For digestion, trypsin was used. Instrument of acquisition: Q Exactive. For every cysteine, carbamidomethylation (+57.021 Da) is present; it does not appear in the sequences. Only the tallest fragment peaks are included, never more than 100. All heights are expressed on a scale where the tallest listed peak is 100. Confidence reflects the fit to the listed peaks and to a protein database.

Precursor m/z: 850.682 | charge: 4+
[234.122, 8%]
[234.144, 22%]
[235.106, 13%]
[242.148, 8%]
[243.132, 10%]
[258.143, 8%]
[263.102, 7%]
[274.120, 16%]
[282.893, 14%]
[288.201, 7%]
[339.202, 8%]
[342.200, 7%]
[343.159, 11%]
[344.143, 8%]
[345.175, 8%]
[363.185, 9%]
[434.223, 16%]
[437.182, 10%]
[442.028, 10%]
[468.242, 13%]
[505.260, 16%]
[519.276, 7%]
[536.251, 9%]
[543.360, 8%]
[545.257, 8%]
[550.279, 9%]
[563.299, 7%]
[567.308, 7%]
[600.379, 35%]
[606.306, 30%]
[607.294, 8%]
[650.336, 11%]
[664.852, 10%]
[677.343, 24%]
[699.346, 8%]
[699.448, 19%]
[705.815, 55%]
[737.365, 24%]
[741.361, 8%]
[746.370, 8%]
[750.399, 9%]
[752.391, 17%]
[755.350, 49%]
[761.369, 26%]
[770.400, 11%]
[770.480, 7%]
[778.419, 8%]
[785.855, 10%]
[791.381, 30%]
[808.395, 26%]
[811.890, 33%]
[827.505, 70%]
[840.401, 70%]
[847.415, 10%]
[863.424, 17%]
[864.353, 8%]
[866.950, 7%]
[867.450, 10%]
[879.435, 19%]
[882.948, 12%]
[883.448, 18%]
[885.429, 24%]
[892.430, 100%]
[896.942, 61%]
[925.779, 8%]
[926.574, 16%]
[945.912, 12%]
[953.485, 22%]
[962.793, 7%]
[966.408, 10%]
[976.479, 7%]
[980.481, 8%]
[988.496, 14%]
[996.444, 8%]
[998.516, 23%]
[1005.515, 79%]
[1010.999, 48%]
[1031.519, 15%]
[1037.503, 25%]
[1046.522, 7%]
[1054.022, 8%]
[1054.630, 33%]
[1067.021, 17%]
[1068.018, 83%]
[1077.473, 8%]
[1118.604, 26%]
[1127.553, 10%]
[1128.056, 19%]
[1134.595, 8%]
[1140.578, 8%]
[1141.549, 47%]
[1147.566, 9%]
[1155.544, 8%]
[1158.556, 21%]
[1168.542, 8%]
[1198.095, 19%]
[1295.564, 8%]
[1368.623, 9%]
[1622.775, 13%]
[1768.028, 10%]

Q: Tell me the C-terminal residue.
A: Lysine, i.e. K.

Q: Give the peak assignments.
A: 234.144 -> y(2), 363.185 -> y(3), 434.223 -> y(4), 505.260 -> y(5), 606.306 -> y(6), 677.343 -> y(7), 791.381 -> y(8), 892.430 -> y(9), 1005.515 -> y(10), 1118.604 -> y(11), 243.132 -> b(2), 770.400 -> b(6), 885.429 -> b(7), 998.516 -> b(8), 705.815 -> b(11)(2+), 755.350 -> b(12)(2+), 1622.775 -> b(13), 811.890 -> b(13)(2+), 840.401 -> b(14)(2+), 896.942 -> b(15)(2+), 953.485 -> b(16)(2+), 1010.999 -> b(17)(2+), 1068.018 -> b(18)(2+), 1141.549 -> b(19)(2+), 761.369 -> b(19)(3+), 1198.095 -> b(20)(2+), 345.175 -> y(3)-18, 988.496 -> y(10)-17, 752.391 -> b(6)-18, 274.120 -> internal IC, 342.200 -> internal LLD, 343.159 -> internal LDN

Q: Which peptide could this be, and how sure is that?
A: IERELEDICHDVLGLLDNFLITNATAAESK
How sure: almost certain, 99%